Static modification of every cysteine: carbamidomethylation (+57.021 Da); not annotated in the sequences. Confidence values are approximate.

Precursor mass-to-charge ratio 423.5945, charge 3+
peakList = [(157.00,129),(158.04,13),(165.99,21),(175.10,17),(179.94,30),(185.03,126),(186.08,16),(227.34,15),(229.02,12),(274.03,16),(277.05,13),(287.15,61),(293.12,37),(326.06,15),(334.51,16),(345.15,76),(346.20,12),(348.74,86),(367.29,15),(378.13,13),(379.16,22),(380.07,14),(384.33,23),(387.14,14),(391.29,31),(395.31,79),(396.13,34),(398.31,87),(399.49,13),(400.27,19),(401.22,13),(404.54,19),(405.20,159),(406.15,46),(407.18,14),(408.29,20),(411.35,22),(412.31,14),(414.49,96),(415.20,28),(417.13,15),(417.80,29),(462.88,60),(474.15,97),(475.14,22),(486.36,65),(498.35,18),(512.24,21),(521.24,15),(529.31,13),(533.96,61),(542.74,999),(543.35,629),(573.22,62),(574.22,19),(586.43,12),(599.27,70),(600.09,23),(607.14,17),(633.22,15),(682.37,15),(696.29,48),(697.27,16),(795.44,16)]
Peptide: AILRIEVEAVR (99%)
Elemental formula: C56H101N17O16 | Monoisotopic mass: 1267.7612 Da | Intensity explained: 52% | Cleavages seen: 6 of 10 | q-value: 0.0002 | Measured neutral mass: 1267.762 Da | Stretches of unproven order: R4-E6, A9-R11
Ions assigned:
  157.00 a2 or y1-H2O
  185.03 b2
  287.15 y5^2
  345.15 y3
  348.74 b6^2
  398.31 b7^2
  462.88 b8^2
  474.15 y4
  475.14 y4 iso1
  486.36 y8^2
  542.74 y9^2
  573.22 y5
  574.22 y5 iso1
  599.27 y10^2
  696.29 b6
  697.27 b6 iso1

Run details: Conditions of this sample: run type: standard; material: synthetic tryptic peptide pool. Spectra were recorded on Orbitrap Fusion ETD using CID fragmentation. Fragment m/z values are accurate only to about 0.5. Sample: chemically synthesised peptides.